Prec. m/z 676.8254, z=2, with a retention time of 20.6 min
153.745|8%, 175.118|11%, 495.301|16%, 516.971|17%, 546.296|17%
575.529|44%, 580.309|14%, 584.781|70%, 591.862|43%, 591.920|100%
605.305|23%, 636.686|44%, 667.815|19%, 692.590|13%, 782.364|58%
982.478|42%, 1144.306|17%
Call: QNQSISDIEYR
Certainty: high, 90%
PTMs: none; Chemical formula: C56H89N17O22; Monoisotopic mass: 1351.6368 Da; Backbone bonds with an ion: 4 of 10; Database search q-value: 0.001; Protein match: lysine--tRNA ligase (SS50377_15012, V6LKV0); Residues: 252-262; Residues the ladder does not order: Q1-Q3, S4-I5, S6-D7, I8-Y10
Assigned peaks: {"175.118": "y1", "580.309": "y4", "667.815": "precursor-H2O^2", "782.364": "y6", "982.478": "y8"}

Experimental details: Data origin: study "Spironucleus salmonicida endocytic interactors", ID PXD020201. The sample was sourced from Spironucleus salmonicida. Recorded for this sample: extract: native anti-HA co-immunoprecipitation eluate. The peptides result from digestion with trypsin. For these measurements the instrument was Orbitrap Fusion Lumos.